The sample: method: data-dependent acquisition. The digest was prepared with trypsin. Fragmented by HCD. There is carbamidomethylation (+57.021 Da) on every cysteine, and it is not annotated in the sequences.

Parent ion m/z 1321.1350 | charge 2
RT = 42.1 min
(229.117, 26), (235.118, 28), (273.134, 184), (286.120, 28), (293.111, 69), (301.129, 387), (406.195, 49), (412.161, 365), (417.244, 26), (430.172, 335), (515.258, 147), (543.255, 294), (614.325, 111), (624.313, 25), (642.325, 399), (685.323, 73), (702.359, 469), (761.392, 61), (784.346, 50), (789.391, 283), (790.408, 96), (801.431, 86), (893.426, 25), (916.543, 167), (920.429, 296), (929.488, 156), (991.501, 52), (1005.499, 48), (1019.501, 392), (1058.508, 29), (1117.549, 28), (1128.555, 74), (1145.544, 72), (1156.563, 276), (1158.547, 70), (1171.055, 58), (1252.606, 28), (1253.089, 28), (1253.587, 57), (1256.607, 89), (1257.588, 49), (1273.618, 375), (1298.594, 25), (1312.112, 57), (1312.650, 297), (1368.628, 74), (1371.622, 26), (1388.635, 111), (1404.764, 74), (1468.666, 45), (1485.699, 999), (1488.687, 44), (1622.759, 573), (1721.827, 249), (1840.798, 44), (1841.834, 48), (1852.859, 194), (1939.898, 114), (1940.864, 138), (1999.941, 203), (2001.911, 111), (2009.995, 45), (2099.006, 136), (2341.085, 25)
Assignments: HP internal at 235.118; a2 at 273.134; PGM internal at 286.120; YE internal at 293.111; b2 at 301.129; YEI internal at 406.195; b3-H2O at 412.161; y3 at 417.244; b3 at 430.172; a4 at 515.258; b4 at 543.255; a5 at 614.325; b5-H2O at 624.313; b5 at 642.325; y6 at 702.359; a6 at 761.392; b6 at 789.391; y7 at 801.431; b7 at 920.429; y8 at 929.488; a8 at 991.501; b8 at 1019.501; b9 at 1156.563; y20(2+) at 1171.055; y21(2+) at 1252.606; y11-NH3 at 1256.607; y11 at 1273.618; prec-H2O(2+) at 1312.112; b11 at 1368.628; y12-NH3 at 1371.622; y12 at 1388.635; y13-NH3 at 1468.666; y13 at 1485.699; y14 at 1622.759; y15 at 1721.827; y16 at 1852.859; b16 at 1939.898; y17 at 1999.941; y18 at 2099.006
Best candidate: HYEIVFMVHPDQSEQVPGMIER (very high)
PTMs: none
Formula: C117H177N31O35S2
Calculated mass: 2640.2465 Da
Precursor error: +3.4 ppm
Intensity explained: 82%
Bonds covered: 15 of 21
Measured neutral mass: 2640.255 Da
Residues the ladder does not order: Q12-E14, P17-M19, I20-R22